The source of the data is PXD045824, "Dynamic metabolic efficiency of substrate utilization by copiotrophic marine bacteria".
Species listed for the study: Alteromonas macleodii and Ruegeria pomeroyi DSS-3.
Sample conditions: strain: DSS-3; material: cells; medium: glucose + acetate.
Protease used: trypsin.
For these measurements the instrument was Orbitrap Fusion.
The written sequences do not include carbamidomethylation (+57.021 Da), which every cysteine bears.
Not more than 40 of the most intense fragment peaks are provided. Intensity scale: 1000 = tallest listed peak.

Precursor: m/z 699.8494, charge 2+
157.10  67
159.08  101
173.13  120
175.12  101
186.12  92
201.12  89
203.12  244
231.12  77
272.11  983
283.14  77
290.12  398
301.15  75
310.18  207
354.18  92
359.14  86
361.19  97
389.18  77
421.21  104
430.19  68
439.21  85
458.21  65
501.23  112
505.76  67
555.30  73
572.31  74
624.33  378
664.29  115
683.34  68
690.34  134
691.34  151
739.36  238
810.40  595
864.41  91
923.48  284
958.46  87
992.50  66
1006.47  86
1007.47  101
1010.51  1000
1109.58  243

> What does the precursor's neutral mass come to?
Neutral mass = 2 × (m/z − 1.00728) = 1397.684 Da.

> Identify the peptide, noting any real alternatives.
GTMVSIADGKEYK
Probability: 99%
Not ruled out: none

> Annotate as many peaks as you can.
1010.51  y(9)
272.11  b(3)-H2O
810.40  y(7)
290.12  b(3)
624.33  y(5)
923.48  y(8)
203.12  internal-MV-CO
1109.58  y(10)
739.36  y(6)
310.18  y(2)
173.13  internal-SI-CO
421.21  y(3)-H2O
159.08  b(2)
361.19  a(4)
186.12  internal-GK
201.12  internal-SI
439.21  y(3)
231.12  internal-MV
389.18  b(4)
301.15  internal-DGK
555.30  y(10) 2+
430.19  internal-DGKE
505.76  y(9) 2+
992.50  y(9)-H2O
458.21  b(5)-H2O

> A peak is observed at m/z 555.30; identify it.
m/z 555.30: y(10) 2+, the last 10 residues (VSIADGKEYK), charge 2+.

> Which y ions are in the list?
y2, y3, y5, y6, y7, y8, y9 and y10.

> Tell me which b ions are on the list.
b2, b3 and b4.

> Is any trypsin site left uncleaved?
1 missed, following K10.